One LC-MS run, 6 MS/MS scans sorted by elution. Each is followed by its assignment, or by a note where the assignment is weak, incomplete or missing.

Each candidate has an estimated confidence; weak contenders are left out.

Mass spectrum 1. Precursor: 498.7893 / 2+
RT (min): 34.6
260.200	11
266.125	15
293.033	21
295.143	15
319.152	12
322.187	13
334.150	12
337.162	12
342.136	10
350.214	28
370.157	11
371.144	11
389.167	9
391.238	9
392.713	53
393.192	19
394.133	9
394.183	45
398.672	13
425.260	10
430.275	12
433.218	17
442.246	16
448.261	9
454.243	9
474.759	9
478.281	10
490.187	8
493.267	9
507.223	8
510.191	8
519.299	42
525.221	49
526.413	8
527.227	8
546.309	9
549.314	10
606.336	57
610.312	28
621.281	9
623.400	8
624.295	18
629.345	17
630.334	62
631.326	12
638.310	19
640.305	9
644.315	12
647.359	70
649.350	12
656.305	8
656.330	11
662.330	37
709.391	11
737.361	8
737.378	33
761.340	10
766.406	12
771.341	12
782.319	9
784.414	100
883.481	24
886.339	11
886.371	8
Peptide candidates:
1. IVHQAGMLK, probability 99%
Bonds covered: 7 of 8
Peaks accounted for:
260.200	11 "y2"
266.125	15 "HQ internal"
293.033	21 "?"
295.143	15 "?"
319.152	12 "?"
322.187	13 "?"
334.150	12 "?"
337.162	12 "HQA internal"
342.136	10 "?"
350.214	28 "b3"
370.157	11 "?"
371.144	11 "?"
389.167	9 "?"
391.238	9 "y3"
392.713	53 "y7++"
393.192	19 "?"
394.133	9 "?"
394.183	45 "HQAG internal"
398.672	13 "?"
425.260	10 "?"
430.275	12 "?"
433.218	17 "?"
442.246	16 "y8++"
448.261	9 "y4"
454.243	9 "?"
474.759	9 "?"
478.281	10 "b4"
490.187	8 "?"
493.267	9 "?"
507.223	8 "?"
510.191	8 "?"
519.299	42 "y5"
525.221	49 "?"
526.413	8 "?"
527.227	8 "?"
546.309	9 "?"
549.314	10 "b5"
606.336	57 "b6"
610.312	28 "?"
621.281	9 "?"
623.400	8 "?"
624.295	18 "?"
629.345	17 "?"
630.334	62 "y6-NH3"
631.326	12 "?"
638.310	19 "?"
640.305	9 "?"
644.315	12 "?"
647.359	70 "y6"
649.350	12 "?"
656.305	8 "?"
656.330	11 "?"
662.330	37 "?"
709.391	11 "?"
737.361	8 "?"
737.378	33 "b7"
761.340	10 "?"
766.406	12 "?"
771.341	12 "?"
782.319	9 "?"
784.414	100 "y7"
883.481	24 "y8"
886.339	11 "?"
886.371	8 "?"

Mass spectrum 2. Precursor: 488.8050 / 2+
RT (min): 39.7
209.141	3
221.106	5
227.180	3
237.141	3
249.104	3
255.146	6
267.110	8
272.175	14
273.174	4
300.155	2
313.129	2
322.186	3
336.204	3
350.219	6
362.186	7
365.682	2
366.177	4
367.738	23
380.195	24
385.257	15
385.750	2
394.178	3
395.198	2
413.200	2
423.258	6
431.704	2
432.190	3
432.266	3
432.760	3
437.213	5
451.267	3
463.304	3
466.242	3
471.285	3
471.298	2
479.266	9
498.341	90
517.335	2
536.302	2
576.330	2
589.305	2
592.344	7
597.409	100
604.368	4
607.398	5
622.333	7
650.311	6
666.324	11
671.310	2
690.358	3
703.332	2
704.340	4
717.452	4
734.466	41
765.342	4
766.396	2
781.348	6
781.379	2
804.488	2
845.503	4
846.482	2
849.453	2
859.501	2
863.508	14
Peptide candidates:
1. IEHVIIPR, probability 99%
Bonds covered: 6 of 7
Peaks accounted for:
209.141	3 "?"
221.106	5 "?"
227.180	3 "?"
237.141	3 "?"
249.104	3 "?"
255.146	6 "y2-NH3"
267.110	8 "EH internal"
272.175	14 "y2"
273.174	4 "?"
300.155	2 "?"
313.129	2 "?"
322.186	3 "?"
336.204	3 "?"
350.219	6 "HVI internal"
362.186	7 "b3-H2O"
365.682	2 "?"
366.177	4 "EHV internal"
367.738	23 "y6++"
380.195	24 "b3"
385.257	15 "y3"
385.750	2 "?"
394.178	3 "?"
395.198	2 "?"
413.200	2 "?"
423.258	6 "y7-H2O++"
431.704	2 "?"
432.190	3 "?"
432.266	3 "y7++"
432.760	3 "?"
437.213	5 "?"
451.267	3 "a4"
463.304	3 "HVII internal"
466.242	3 "?"
471.285	3 "?"
471.298	2 "?"
479.266	9 "b4"
498.341	90 "y4"
517.335	2 "?"
536.302	2 "?"
576.330	2 "?"
589.305	2 "?"
592.344	7 "b5"
597.409	100 "y5"
604.368	4 "?"
607.398	5 "?"
622.333	7 "?"
650.311	6 "?"
666.324	11 "?"
671.310	2 "?"
690.358	3 "?"
703.332	2 "?"
704.340	4 "?"
717.452	4 "y6-NH3"
734.466	41 "y6"
765.342	4 "?"
766.396	2 "?"
781.348	6 "?"
781.379	2 "?"
804.488	2 "?"
845.503	4 "y7-H2O"
846.482	2 "y7-NH3"
849.453	2 "?"
859.501	2 "?"
863.508	14 "y7"

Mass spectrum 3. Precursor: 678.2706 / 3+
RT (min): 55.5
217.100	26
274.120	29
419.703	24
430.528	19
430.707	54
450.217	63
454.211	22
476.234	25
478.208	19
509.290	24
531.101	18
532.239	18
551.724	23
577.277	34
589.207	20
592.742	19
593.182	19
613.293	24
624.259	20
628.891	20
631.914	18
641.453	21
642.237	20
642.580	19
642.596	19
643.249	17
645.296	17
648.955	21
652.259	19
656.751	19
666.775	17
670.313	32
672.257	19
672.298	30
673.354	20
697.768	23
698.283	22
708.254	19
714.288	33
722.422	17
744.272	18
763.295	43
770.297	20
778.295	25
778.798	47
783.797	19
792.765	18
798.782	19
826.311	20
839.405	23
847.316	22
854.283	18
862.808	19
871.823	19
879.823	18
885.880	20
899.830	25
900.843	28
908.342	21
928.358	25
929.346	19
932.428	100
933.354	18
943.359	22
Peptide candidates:
1. FSGWYDADLSPAGHEEAK with an iron(III) ion in place of three protons (+52.911 Da); the site is not settled, probability 90%
Peaks accounted for:
217.100	26 "b2-H2O"
274.120	29 "b3-H2O"
419.703	24 "y8++"
430.528	19 "?"
430.707	54 "?"
450.217	63 "?"
454.211	22 "?"
476.234	25 "y4"
478.208	19 "b4"
509.290	24 "?"
531.101	18 "?"
532.239	18 "?"
551.724	23 "?"
577.277	34 "y11++"
589.207	20 "?"
592.742	19 "?"
593.182	19 "?"
613.293	24 "y5"
624.259	20 "?"
628.891	20 "?"
631.914	18 "?"
641.453	21 "?"
642.237	20 "?"
642.580	19 "?"
642.596	19 "?"
643.249	17 "?"
645.296	17 "?"
648.955	21 "?"
652.259	19 "?"
656.751	19 "?"
666.775	17 "?"
670.313	32 "y6"
672.257	19 "precursor-H2O+++"
672.298	30 "?"
673.354	20 "?"
697.768	23 "?"
698.283	22 "?"
708.254	19 "?"
714.288	33 "?"
722.422	17 "?"
744.272	18 "?"
763.295	43 "?"
770.297	20 "?"
778.295	25 "y14++"
778.798	47 "?"
783.797	19 "?"
792.765	18 "?"
798.782	19 "?"
826.311	20 "?"
839.405	23 "?"
847.316	22 "?"
854.283	18 "?"
862.808	19 "?"
871.823	19 "?"
879.823	18 "?"
885.880	20 "?"
899.830	25 "?"
900.843	28 "?"
908.342	21 "?"
928.358	25 "?"
929.346	19 "?"
932.428	100 "?"
933.354	18 "?"
943.359	22 "y17++"

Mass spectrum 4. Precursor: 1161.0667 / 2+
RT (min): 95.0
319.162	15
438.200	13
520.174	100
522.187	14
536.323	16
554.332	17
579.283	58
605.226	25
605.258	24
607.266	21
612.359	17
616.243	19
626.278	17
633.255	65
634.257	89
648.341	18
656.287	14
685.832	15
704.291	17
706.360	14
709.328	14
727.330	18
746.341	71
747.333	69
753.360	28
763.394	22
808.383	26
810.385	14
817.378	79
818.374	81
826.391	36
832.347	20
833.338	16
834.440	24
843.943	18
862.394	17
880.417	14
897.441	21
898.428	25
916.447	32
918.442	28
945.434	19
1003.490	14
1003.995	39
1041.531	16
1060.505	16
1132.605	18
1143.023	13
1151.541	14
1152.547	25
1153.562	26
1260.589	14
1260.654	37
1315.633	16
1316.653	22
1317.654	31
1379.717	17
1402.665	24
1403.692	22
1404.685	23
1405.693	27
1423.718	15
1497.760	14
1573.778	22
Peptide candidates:
1. SINPDEAVAYGAAVQAAILM(ox)GDK via the M+1 peak, probability 35%
Peaks accounted for:
319.162	15 "y3"
438.200	13 "?"
520.174	100 "?"
522.187	14 "?"
536.323	16 "?"
554.332	17 "?"
579.283	58 "y5"
605.226	25 "?"
605.258	24 "?"
607.266	21 "?"
612.359	17 "?"
616.243	19 "?"
626.278	17 "?"
633.255	65 "?"
634.257	89 "?"
648.341	18 "?"
656.287	14 "b6"
685.832	15 "?"
704.291	17 "?"
706.360	14 "?"
709.328	14 "b7-H2O"
727.330	18 "b7"
746.341	71 "?"
747.333	69 "?"
753.360	28 "?"
763.394	22 "y7"
808.383	26 "b8-H2O"
810.385	14 "?"
817.378	79 "?"
818.374	81 "?"
826.391	36 "b8"
832.347	20 "?"
833.338	16 "?"
834.440	24 "y8"
843.943	18 "?"
862.394	17 "?"
880.417	14 "b9-NH3"
897.441	21 "b9"
898.428	25 "?"
916.447	32 "?"
918.442	28 "?"
945.434	19 "?"
1003.490	14 "y20++"
1003.995	39 "y20++ M+1"
1041.531	16 "?"
1060.505	16 "b10"
1132.605	18 "y11"
1143.023	13 "?"
1151.541	14 "?"
1152.547	25 "?"
1153.562	26 "?"
1260.589	14 "?"
1260.654	37 "y13"
1315.633	16 "?"
1316.653	22 "?"
1317.654	31 "?"
1379.717	17 "?"
1402.665	24 "?"
1403.692	22 "?"
1404.685	23 "?"
1405.693	27 "y14-H2O"
1423.718	15 "y14"
1497.760	14 "?"
1573.778	22 "?"

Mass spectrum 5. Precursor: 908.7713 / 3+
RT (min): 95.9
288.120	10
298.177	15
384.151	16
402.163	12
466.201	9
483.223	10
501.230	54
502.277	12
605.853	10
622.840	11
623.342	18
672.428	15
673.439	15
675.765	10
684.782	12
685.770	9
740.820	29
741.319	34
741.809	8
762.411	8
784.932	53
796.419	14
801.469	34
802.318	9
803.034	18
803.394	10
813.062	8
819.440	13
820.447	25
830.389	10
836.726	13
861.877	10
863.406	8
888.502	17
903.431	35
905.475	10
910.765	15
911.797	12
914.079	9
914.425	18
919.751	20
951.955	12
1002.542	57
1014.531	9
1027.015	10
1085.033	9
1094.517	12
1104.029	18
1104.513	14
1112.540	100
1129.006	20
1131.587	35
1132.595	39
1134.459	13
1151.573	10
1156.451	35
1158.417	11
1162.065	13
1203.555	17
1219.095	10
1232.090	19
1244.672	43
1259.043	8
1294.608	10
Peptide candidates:
1. DATNVGDEGGFAPNILENSEALELVK and a sodium ion in place of a proton (+21.982 Da), position not fixed by the fragments, probability 40%
Peaks accounted for:
288.120	10 "b3"
298.177	15 "?"
384.151	16 "b4-H2O"
402.163	12 "b4"
466.201	9 "?"
483.223	10 "b5-H2O"
501.230	54 "b5"
502.277	12 "?"
605.853	10 "?"
622.840	11 "y11++"
623.342	18 "?"
672.428	15 "y6"
673.439	15 "?"
675.765	10 "?"
684.782	12 "?"
685.770	9 "?"
740.820	29 "?"
741.319	34 "?"
741.809	8 "?"
762.411	8 "?"
784.932	53 "y14++"
796.419	14 "?"
801.469	34 "y7"
802.318	9 "?"
803.034	18 "?"
803.394	10 "?"
813.062	8 "y23+++"
819.440	13 "?"
820.447	25 "y15++"
830.389	10 "?"
836.726	13 "?"
861.877	10 "?"
863.406	8 "?"
888.502	17 "y8"
903.431	35 "?"
905.475	10 "?"
910.765	15 "?"
911.797	12 "?"
914.079	9 "?"
914.425	18 "?"
919.751	20 "?"
951.955	12 "?"
1002.542	57 "y9"
1014.531	9 "?"
1027.015	10 "?"
1085.033	9 "?"
1094.517	12 "?"
1104.029	18 "y21-NH3++"
1104.513	14 "?"
1112.540	100 "y21++"
1129.006	20 "?"
1131.587	35 "y10"
1132.595	39 "y10 M+1"
1134.459	13 "?"
1151.573	10 "?"
1156.451	35 "b12"
1158.417	11 "?"
1162.065	13 "y22++"
1203.555	17 "?"
1219.095	10 "y23++"
1232.090	19 "?"
1244.672	43 "y11"
1259.043	8 "?"
1294.608	10 "?"

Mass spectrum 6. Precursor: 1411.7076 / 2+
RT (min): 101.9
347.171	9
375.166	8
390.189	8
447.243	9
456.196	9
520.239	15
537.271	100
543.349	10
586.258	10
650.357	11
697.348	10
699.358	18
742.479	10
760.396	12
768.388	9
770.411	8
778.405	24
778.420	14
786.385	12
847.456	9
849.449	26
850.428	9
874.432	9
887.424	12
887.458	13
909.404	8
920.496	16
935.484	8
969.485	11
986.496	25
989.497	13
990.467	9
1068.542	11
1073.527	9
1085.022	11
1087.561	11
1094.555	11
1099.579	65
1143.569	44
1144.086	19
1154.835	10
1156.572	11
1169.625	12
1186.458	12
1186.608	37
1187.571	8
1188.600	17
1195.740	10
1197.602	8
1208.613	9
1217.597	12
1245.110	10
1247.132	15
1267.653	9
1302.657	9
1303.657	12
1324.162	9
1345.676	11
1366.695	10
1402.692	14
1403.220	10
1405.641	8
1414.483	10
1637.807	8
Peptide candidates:
1. LPSGLGC(pam)STVLSPEGSAQFAAQIFGLSN, probability 90%
Bonds covered: 11 of 27
Peaks accounted for:
347.171	9 "AQF internal"
375.166	8 "?"
390.189	8 "?"
447.243	9 "?"
456.196	9 "?"
520.239	15 "y5-NH3"
537.271	100 "y5"
543.349	10 "?"
586.258	10 "?"
650.357	11 "y6"
697.348	10 "?"
699.358	18 "b7"
742.479	10 "?"
760.396	12 "y7-H2O"
768.388	9 "?"
770.411	8 "?"
778.405	24 "y7"
778.420	14 "?"
786.385	12 "b8"
847.456	9 "?"
849.449	26 "y8"
850.428	9 "?"
874.432	9 "?"
887.424	12 "b9"
887.458	13 "?"
909.404	8 "?"
920.496	16 "y9"
935.484	8 "?"
969.485	11 "?"
986.496	25 "b10"
989.497	13 "?"
990.467	9 "?"
1068.542	11 "?"
1073.527	9 "?"
1085.022	11 "?"
1087.561	11 "?"
1094.555	11 "?"
1099.579	65 "b11"
1143.569	44 "?"
1144.086	19 "?"
1154.835	10 "?"
1156.572	11 "?"
1169.625	12 "?"
1186.458	12 "?"
1186.608	37 "b12"
1187.571	8 "?"
1188.600	17 "?"
1195.740	10 "?"
1197.602	8 "?"
1208.613	9 "?"
1217.597	12 "?"
1245.110	10 "?"
1247.132	15 "?"
1267.653	9 "?"
1302.657	9 "?"
1303.657	12 "?"
1324.162	9 "?"
1345.676	11 "?"
1366.695	10 "?"
1402.692	14 "precursor-H2O++"
1403.220	10 "?"
1405.641	8 "?"
1414.483	10 "?"
1637.807	8 "?"

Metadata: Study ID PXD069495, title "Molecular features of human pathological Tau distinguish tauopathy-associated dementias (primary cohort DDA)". Material from Homo sapiens was analysed. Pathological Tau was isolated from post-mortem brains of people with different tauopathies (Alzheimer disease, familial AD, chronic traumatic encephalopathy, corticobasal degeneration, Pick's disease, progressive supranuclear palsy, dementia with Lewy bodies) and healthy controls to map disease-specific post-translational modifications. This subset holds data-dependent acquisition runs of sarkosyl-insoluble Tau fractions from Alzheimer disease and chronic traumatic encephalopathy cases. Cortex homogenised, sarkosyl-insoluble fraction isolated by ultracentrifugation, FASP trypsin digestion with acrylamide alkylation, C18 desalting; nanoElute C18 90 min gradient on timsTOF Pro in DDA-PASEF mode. Sample conditions: material: cerebral cortex; clinical group: chronic traumatic encephalopathy; extract: sarkosyl-insoluble fraction. Cleavage enzyme: trypsin. The measurements were made on timsTOF Pro.